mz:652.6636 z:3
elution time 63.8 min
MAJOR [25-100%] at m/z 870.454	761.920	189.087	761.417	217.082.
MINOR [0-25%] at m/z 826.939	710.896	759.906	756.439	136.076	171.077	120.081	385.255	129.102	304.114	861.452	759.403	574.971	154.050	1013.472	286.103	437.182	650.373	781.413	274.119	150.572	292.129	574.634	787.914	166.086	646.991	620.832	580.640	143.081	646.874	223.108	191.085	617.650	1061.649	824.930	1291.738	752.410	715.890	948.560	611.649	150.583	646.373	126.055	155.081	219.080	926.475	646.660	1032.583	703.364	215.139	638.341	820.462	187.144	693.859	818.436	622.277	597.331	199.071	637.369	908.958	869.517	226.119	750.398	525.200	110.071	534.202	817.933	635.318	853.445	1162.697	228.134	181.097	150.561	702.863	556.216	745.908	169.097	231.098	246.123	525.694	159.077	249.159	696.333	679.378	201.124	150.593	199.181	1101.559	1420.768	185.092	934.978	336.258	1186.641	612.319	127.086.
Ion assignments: 120.081 = F immonium, 166.086 = y_1, 187.144 = internal TL-CO, 189.087 = a_2, 191.085 = internal SM-CO, 199.071 = b_2-H2O, 215.139 = internal TL, 217.082 = b_2, 219.080 = internal SM, 223.108 = y_2, 231.098 = internal TE, 286.103 = b_3-H2O, 304.114 = b_3, 580.640 = y_15+++, 637.369 = y_11-H2O++, 646.373 = y_11++, 646.660 = prec-H2O+++, 646.874 = y_11++ M+1, 646.991 = prec-NH3+++, 710.896 = y_12++, 752.410 = y_13-H2O++, 761.417 = y_13++, 761.920 = y_13++ M+1, 817.933 = y_14-H2O++, 818.436 = y_14-H2O++ M+1, 820.462 = y_7, 826.939 = y_14++, 861.452 = y_15-H2O++, 870.454 = y_15++, 934.978 = y_16++, 948.560 = y_8, 1061.649 = y_9, 1162.697 = y_10, 1291.738 = y_11, 1420.768 = y_12
Top hit: SESMTEETLKRAKEIGF
Conf.: 0.99
Monoisotopic mass: 1954.9670 Da | Precursor error: +1.0 ppm | Bond coverage: 12 of 16 | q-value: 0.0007 | Protein: Carbamoyl-phosphate synthase [ammonia], mitochondrial (CPS1, P31327) | Neutral mass: 1954.969 Da | Stretches of unproven order: R11-I15

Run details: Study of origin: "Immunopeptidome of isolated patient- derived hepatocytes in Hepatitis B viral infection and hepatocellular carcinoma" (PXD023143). The sample under study is from Homo sapiens. HLA-I immunoprecipitation from isolated hepatocytes; peptides eluted with 0.15% TFA, 10 kDa filtered, C18/HLB desalted; nanoLC (50 cm C18, 2 h gradient) on Orbitrap Fusion Lumos, positive mode, DDA with HCD fragmentation. Recorded for this sample: extract: HLA-I bound peptides (immunoprecipitation). Keep in mind that nobody digested this sample with a protease before measuring it. Instrument used: Orbitrap Fusion Lumos. Fragmentation used: HCD.